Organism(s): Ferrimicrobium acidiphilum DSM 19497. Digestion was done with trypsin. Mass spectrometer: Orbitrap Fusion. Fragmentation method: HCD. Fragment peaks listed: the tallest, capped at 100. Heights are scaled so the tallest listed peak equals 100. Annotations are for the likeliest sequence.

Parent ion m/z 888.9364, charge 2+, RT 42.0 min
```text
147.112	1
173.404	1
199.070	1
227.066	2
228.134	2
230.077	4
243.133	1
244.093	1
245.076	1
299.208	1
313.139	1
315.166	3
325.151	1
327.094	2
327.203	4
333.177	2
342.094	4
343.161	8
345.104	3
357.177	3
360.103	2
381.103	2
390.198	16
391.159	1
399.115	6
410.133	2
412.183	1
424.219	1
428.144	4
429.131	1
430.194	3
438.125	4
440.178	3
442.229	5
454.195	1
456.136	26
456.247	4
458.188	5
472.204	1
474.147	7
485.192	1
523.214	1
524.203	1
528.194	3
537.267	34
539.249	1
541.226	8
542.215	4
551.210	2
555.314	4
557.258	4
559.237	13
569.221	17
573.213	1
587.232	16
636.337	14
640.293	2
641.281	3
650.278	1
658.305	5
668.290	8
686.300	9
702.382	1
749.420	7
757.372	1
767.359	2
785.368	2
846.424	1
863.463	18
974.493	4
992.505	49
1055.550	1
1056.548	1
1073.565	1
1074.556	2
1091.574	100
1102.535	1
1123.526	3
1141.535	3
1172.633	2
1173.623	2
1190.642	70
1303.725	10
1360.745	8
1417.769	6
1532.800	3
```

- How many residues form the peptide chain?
  Peptide length = 17 residues.

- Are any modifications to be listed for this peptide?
  Modifications to report: none.

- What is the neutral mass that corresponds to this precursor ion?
  The expression (m/z − 1.00728) × 2 evaluates to 1775.858 Da.

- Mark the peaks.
  y1 147.112, y3 333.177, y4 390.198, y5 537.267, y6 636.337, y7 749.420, y8 863.463, y9 992.505, y10 1091.574, y11 1190.642, y12 1303.725, y13 1360.745, y14 1417.769, y15 1532.800, b2 245.076, b3 360.103, b5 474.147, b6 587.232, b7 686.300, b8 785.368, b11 1141.535, y3-H2O 315.166, y9-H2O 974.493, y10-H2O 1073.565, y10-NH3 1074.556, y11-H2O 1172.633, y11-NH3 1173.623, b2-H2O 227.066, b3-H2O 342.094, b4-H2O 399.115, b5-H2O 456.136, b6-H2O 569.221, b7-H2O 668.290, b8-H2O 767.359, b11-H2O 1123.526, a6 559.237, a7 658.305, a8 757.372, int NL 228.134, int DGG 230.077, int EN 244.093, int VEN-H2O 325.151, int NLV 327.203, int VEN 343.161, int DDGG 345.104, int ENL 357.177, int FGGE 391.159, int VVEN 442.229, int VENL 456.247

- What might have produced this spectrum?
  EDDGGLVVENLVFGGEK, 99%

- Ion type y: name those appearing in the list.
  y1, y3, y4, y5, y6, y7, y8, y9, y10, y11, y12, y13, y14 and y15.

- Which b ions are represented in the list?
  b2, b3, b5, b6, b7, b8 and b11.

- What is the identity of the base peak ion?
  The ion y10 gives the peak at m/z 1091.574; it corresponds to the last 10 residues (VENLVFGGEK), charge 1+.